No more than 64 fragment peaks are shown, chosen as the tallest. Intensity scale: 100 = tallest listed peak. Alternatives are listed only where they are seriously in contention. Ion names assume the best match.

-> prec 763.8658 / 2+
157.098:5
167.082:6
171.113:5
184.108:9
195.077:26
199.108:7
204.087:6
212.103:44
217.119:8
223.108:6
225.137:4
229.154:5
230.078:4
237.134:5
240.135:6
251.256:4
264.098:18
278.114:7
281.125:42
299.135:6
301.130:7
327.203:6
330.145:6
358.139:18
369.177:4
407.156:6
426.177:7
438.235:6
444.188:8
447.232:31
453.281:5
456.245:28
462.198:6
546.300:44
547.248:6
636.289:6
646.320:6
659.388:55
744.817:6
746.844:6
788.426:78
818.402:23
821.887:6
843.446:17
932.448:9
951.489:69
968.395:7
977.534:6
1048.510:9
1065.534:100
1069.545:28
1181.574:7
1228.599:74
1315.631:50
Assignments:
y(4)	447.23
y(5)	546.30
y(6)	659.39
y(7)	788.43
y(8)	951.49
y(9)	1065.53
y(10)	1228.60
y(11)	1315.63
b(2)	212.10
b(3)	299.14
b(4)	462.20
y(9)-NH3	1048.51
b(2)-NH3	195.08
b(3)-H2O	281.13
b(4)-H2O	444.19
a(2)	184.11
int YN	278.11
int IVN	327.20
int NYE	407.16
int EIVN	456.25
Candidate sequences:
1. NPSYNYEIVNRAS, 99%
PTMs: none | Elemental formula: C66H99N19O23 | Monoisotopic mass: 1525.7161 Da | Intensity explained: 72% | Cleavages seen: 8 of 12 | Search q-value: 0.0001 | From protein: Cytoplasmic dynein 1 heavy chain 1 (Dync1h1, Q9JHU4) | Protein positions: 3372-3384

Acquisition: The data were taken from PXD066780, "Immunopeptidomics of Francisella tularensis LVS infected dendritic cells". Protease: none. MS instrument: Q Exactive.